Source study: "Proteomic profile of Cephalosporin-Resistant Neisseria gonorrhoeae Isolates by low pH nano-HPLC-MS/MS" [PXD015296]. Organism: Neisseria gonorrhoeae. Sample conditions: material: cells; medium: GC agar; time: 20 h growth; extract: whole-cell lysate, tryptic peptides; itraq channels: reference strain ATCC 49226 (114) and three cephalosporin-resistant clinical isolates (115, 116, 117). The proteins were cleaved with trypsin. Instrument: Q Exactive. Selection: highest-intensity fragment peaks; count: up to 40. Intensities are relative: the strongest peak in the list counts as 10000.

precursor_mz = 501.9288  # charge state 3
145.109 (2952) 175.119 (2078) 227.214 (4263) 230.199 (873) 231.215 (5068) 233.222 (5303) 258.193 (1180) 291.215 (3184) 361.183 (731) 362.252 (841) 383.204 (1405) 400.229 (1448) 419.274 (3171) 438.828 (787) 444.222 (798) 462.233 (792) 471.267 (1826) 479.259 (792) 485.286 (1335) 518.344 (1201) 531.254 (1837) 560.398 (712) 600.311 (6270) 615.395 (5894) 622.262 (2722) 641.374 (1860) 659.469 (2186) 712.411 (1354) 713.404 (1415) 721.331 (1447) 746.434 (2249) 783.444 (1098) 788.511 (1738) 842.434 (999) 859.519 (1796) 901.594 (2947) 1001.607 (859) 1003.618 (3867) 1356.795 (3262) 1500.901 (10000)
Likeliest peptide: (+144.10)-SETC(+57.02)VAAGIAPQR
How sure: high
Theoretical neutral mass: 1502.7633 Da | Precursor error: +0.8 ppm | Residues whose order the peaks leave open: S1-E2, G8-I9, P11-Q12
Peak labels:
145.109 (2952) [whole tag] 175.119 (2078) [y1] 227.214 (4263) [n/a] 230.199 (873) [n/a] 231.215 (5068) [n/a] 233.222 (5303) [n/a] 258.193 (1180) [n/a] 291.215 (3184) [n/a] 361.183 (731) [b2] 362.252 (841) [n/a] 383.204 (1405) [y3-NH3] 400.229 (1448) [y3] 419.274 (3171) [n/a] 438.828 (787) [n/a] 444.222 (798) [b3-H2O] 462.233 (792) [b3] 471.267 (1826) [y4] 479.259 (792) [n/a] 485.286 (1335) [n/a] 518.344 (1201) [n/a] 531.254 (1837) [n/a] 560.398 (712) [n/a] 600.311 (6270) [n/a] 615.395 (5894) [n/a] 622.262 (2722) [b4] 641.374 (1860) [y6] 659.469 (2186) [n/a] 712.411 (1354) [y7] 713.404 (1415) [n/a] 721.331 (1447) [b5] 746.434 (2249) [n/a] 783.444 (1098) [y8] 788.511 (1738) [n/a] 842.434 (999) [n/a] 859.519 (1796) [n/a] 901.594 (2947) [n/a] 1001.607 (859) [n/a] 1003.618 (3867) [n/a] 1356.795 (3262) [n/a] 1500.901 (10000) [n/a]